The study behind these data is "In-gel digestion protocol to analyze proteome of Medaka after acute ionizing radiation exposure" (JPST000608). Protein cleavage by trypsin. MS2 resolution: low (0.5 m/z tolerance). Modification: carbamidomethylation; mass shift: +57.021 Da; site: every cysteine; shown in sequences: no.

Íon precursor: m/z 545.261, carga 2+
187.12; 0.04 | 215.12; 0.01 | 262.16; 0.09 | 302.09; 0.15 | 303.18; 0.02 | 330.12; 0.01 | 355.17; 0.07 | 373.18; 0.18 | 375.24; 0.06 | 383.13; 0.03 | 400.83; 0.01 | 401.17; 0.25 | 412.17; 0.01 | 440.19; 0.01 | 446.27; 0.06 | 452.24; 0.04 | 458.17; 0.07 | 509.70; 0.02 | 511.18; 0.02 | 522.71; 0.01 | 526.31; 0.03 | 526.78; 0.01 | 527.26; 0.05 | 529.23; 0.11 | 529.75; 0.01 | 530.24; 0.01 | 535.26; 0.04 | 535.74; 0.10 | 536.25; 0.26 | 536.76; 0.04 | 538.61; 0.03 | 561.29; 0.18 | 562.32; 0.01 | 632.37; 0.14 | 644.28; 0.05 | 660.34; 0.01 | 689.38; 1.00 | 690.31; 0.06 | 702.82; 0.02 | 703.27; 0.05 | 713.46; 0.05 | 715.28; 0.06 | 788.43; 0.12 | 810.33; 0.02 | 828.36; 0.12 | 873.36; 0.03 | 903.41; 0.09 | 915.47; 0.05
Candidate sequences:
  ADDVGADALSR (confidence 0.99)
Mods: none
Share of listed intensity explained: 84%
Bond coverage: 10 of 10
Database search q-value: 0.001
Residues whose order the peaks leave open: none
Peak annotations: 689.38: y7, 536.25: p-H2O++, 401.17: b4, 373.18: a4, 561.29: y5, 302.09: b3, 632.37: y6, 828.36: b9, 788.43: y8, 529.23: b6, 903.41: y9, 262.16: y2, 458.17: b5, 446.27: y4, 690.31: y7 13C, 375.24: y3, 715.28: b8, 644.28: b7, 915.47: b10, 452.24: y9++, 187.12: b2, 383.13: b4-H2O, 511.18: b6-H2O, 509.70: y10++, 810.33: b9-H2O, 562.32: y5 13C, 440.19: b5-H2O